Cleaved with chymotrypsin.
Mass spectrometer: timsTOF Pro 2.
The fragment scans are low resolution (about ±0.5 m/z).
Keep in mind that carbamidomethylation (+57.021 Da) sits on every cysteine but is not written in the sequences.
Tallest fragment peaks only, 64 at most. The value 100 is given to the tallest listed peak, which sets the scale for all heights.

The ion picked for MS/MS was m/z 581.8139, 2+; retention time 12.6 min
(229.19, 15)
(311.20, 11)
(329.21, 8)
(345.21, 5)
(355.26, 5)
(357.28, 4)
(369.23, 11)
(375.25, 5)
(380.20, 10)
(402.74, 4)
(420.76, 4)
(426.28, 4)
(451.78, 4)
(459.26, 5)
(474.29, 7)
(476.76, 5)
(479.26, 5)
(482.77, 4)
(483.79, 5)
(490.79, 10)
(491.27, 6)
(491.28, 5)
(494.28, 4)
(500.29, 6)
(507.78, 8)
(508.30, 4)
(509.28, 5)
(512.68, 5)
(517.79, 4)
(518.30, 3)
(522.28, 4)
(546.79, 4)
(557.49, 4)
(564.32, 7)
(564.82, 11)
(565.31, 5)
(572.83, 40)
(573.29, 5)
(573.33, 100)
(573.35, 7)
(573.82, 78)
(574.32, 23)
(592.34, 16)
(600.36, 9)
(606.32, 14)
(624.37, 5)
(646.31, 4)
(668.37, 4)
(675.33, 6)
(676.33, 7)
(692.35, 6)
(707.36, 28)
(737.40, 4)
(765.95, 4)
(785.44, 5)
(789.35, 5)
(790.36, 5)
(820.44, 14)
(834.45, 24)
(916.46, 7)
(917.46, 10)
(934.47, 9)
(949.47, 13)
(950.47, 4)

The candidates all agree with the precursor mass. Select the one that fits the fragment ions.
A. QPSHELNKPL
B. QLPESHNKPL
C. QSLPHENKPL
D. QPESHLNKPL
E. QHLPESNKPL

Option C. How many b and y ions match? 5 for A, 5 for B, 12 for C, 6 for D and 6 for E.

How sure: 99%
Fragment ions:
- y2, 229.19
- b3-H2O, 311.20
- b3, 329.21
- y3, 357.28
- y6++, 369.23
- b4, 426.28
- y8++, 474.29
- y9++, 517.79
- prec-H2O++, 572.83
- y5, 600.36
- b6-NH3, 675.33
- b6, 692.35
- y6, 737.40
- b7-NH3, 789.35
- y7, 834.45
- b8-H2O, 916.46
- b8-NH3, 917.46
- b8, 934.47